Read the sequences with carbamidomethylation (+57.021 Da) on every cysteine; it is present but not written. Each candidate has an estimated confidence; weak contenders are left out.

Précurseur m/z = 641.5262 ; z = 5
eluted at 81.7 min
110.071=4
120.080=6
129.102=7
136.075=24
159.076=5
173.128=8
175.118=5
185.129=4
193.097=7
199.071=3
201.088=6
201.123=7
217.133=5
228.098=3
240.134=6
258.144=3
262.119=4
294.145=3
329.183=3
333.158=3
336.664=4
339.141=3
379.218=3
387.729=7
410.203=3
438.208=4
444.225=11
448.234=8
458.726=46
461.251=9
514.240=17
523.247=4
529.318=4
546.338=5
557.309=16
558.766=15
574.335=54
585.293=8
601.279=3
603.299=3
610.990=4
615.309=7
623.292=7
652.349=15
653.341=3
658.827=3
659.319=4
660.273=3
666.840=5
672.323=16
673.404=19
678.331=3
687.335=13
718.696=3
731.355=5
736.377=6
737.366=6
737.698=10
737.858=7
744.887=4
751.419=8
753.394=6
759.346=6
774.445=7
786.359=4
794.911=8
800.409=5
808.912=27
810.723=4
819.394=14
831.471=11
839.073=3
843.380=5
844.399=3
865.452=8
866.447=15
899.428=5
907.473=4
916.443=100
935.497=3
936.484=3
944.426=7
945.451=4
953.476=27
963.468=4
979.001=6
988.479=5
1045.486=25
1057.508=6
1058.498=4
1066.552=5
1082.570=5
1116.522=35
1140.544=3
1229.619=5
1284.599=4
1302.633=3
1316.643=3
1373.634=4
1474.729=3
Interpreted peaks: 175.118 y1 | 448.234 y3 | 585.293 y4 | 672.323 y5 | 336.664 y5^2 | 819.394 y6 | 410.203 y6^2 | 916.443 y7 | 458.726 y7^2 | 1045.486 y8 | 523.247 y8^2 | 1116.522 y9 | 558.766 y9^2 | 1229.619 y10 | 615.309 y10^2 | 1316.643 y11 | 658.827 y11^2 | 687.335 y12^2 | 1474.729 y13 | 737.858 y13^2 | 936.484 y17^2 | 737.366 y21^3 | 810.723 y23^3 | 844.399 y24^3 | 461.251 b4 | 574.335 b5 | 673.404 b6 | 774.445 b7 | 387.729 b7^2 | 831.471 b8 | 666.840 b13^2 | 744.887 b15^2 | 808.912 b16^2 | 865.452 b17^2 | 610.990 b18^3 | 899.428 y7-NH3 | 514.240 y8-H2O^2 | 678.331 y12-H2O^2 | 444.225 b4-NH3 | 557.309 b5-NH3 | 379.218 b7-NH3^2 | 736.377 b15-NH3^2 | 800.409 b16-NH3^2 | 907.473 b18-NH3^2 | 935.497 b19-H2O^2 | 979.001 b20-H2O^2 | 546.338 a5 | 159.076 internal-TG | 173.128 internal-VT-CO | 185.129 internal-IA | 201.088 internal-AE | 201.123 internal-VT | 240.134 internal-VTG-H2O | 258.144 internal-VTG | 262.119 internal-FN | 329.183 internal-GSIA | 333.158 internal-AFN | 339.141 internal-GSGH | 110.071 imm. H | 120.080 imm. F | 136.075 imm. Y | 737.698 y21^3 iso1
Matches:
#1 KAFNLVTGYGSGHVGQITGSIAEPFSHSWR (confidence 99%)
PTMs: none; Calculated mass: 3202.5948 Da; Explained intensity: 76%; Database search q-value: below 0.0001; Source protein: Rhoptry neck protein 2 (RON2, B6KV60); Location: 570-599; Organism: Toxoplasma gondii; Observed mass: 3202.595 Da; Residues the ladder does not order: K1-N4, G10-H13, V14-G15, S28-W29

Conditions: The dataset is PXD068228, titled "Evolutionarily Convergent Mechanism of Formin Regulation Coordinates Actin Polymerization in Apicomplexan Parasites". The specimen is from Toxoplasma gondii ME49. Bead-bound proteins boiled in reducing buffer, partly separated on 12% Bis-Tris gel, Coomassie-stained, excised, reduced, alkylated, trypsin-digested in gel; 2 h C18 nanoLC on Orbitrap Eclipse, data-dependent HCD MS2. The protease here was trypsin. Instrument | Orbitrap Eclipse.